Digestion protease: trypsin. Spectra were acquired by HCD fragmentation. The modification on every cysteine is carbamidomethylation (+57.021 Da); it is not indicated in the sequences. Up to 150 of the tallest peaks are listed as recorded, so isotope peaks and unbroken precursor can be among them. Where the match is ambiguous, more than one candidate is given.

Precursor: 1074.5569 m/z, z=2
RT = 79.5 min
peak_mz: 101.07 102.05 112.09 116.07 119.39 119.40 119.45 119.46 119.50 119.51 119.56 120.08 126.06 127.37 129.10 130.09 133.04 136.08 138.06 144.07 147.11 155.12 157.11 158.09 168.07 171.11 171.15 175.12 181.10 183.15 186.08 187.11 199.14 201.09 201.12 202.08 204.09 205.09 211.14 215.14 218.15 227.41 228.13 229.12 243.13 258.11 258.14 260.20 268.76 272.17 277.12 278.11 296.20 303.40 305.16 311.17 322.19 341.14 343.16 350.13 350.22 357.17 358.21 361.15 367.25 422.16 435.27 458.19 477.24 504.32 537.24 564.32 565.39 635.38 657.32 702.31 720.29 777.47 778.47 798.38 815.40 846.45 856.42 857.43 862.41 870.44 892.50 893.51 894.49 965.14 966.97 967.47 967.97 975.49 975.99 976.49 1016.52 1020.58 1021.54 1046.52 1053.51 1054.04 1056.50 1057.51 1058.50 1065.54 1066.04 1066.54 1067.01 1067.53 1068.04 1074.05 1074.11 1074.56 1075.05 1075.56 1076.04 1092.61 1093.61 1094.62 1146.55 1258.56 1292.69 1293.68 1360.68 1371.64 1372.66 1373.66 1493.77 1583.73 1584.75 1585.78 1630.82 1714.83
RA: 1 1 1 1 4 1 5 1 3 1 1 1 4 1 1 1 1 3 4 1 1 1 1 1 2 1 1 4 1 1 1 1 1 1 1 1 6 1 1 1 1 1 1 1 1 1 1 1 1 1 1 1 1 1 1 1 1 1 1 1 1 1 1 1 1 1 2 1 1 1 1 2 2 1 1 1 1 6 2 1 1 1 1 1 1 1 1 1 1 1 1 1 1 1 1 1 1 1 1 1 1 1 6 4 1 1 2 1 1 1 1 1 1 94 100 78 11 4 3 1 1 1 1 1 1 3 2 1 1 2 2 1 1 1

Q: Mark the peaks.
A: 175.12: y(1), 322.19: y(2), 435.27: y(3), 564.32: y(4), 856.42: y(6), 1056.50: y(8), 1258.56: y(10), 1371.64: y(11), 1583.73: y(13), 975.49: y(16)^2, 199.14: b(2), 296.20: b(3), 565.39: b(5), 777.47: b(7), 1092.61: b(10), 1292.69: b(12), 157.11: y(1)-H2O, 158.09: y(1)-NH3, 305.16: y(2)-NH3, 966.97: y(16)-NH3^2, 1016.52: y(17)-NH3^2, 171.15: a(2), 1065.54: p-H2O^2, 1066.04: p-NH3^2, 1074.56: p^2, 367.25: int(PIR), 422.16: int(EYE), 102.05: immonium E, 112.09: immonium R-NH3, 120.08: immonium F, 136.08: immonium Y, 778.47: b(7) iso1, 857.43: y(6) iso1, 967.47: y(16)-NH3^2 iso1, 967.97: y(16)-NH3^2 iso2, 975.99: y(16)^2 iso1, 976.49: y(16)^2 iso2, 1057.51: y(8) iso1, 1066.54: p-NH3^2 iso1, 1075.05: p^2 iso1, 1075.56: p^2 iso2, 1093.61: b(10) iso1, 1094.62: b(10) iso2, 1293.68: b(12) iso1

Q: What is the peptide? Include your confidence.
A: VVPIRPDLSDAEYEELFR - very strong

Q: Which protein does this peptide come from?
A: Gamma-glutamyl hydrolase (Ggh, Q9Z0L8, Mus musculus), residues 70 to 87.

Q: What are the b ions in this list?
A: b2, b3, b5, b7, b10 and b12.

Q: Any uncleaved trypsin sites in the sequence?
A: There are none.

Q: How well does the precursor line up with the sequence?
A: Since the calculated m/z is 1074.5522, the error works out to +4.4 ppm.